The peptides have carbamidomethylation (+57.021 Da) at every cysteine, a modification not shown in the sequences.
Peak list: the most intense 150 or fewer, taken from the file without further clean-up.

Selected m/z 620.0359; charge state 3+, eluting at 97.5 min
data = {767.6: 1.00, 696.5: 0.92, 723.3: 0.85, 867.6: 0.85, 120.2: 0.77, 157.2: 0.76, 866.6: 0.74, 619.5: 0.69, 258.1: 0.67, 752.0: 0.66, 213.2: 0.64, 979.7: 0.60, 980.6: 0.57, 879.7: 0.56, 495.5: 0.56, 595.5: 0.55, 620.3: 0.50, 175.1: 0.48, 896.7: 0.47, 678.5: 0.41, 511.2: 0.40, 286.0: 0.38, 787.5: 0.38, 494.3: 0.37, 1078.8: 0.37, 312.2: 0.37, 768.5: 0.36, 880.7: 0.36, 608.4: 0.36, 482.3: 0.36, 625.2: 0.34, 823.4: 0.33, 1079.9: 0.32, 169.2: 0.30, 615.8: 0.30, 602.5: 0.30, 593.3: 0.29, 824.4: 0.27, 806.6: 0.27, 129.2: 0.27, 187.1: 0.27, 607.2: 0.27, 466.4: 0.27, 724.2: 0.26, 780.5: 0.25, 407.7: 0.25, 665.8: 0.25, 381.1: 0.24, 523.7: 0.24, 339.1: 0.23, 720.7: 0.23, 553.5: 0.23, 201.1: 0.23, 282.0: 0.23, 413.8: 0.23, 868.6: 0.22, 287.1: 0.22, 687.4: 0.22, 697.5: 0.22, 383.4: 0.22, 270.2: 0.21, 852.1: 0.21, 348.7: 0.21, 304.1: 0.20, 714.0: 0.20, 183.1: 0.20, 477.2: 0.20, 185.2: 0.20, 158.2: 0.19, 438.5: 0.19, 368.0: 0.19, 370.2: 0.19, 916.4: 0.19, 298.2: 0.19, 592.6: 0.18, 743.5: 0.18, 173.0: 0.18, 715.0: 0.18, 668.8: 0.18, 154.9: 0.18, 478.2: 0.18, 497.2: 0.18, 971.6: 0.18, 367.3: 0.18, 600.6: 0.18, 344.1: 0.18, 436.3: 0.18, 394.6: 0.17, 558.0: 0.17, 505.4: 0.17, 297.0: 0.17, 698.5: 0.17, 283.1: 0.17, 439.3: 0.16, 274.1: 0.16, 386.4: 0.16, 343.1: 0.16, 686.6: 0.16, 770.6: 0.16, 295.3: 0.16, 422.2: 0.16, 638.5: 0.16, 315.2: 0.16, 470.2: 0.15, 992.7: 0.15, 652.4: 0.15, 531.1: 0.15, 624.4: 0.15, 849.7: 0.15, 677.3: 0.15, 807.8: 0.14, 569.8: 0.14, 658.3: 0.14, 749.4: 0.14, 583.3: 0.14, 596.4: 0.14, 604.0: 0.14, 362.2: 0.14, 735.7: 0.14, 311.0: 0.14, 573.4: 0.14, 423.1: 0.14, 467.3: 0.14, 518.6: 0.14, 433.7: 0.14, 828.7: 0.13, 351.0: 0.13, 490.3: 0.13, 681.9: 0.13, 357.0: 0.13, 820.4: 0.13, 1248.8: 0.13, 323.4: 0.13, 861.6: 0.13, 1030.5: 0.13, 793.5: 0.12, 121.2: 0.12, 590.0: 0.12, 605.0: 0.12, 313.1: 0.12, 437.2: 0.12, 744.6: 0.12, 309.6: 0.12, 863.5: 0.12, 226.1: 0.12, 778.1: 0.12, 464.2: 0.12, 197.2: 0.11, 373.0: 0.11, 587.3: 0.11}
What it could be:
* VGEAGPVGLVIVATGLLHR 99%
PTMs: none
Chemical formula: C84H144N24O23
Calculated monoisotopic mass: 1857.0836 Da
Mass error: +1.2 ppm
Intensity explained: 22%
Backbone bonds with an ion: 11 of 18
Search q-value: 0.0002
Marked peaks: y1 (175.1) | y2 (312.2) | y5 (595.5) | y6 (696.5) | y7 (767.6) | y8 (866.6) | y9 (979.7) | y10 (1078.8) | y12 (1248.8) | y12++ (625.2) | y14++ (723.3) | b2 (157.2) | b9 (780.5) | b11 (992.7) | a2 (129.2) | y6 isotope (697.5) | y7 isotope (768.5) | y10 isotope (1079.9)

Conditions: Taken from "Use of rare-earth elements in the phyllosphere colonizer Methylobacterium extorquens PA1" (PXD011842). Sample species: Methylorubrum extorquens PA1. Sample details: strain: PA1; material: bacterial cells. The protease here was trypsin. Instrument: Orbitrap Fusion, HCD. Expect fragment mass errors of up to 0.5 m/z.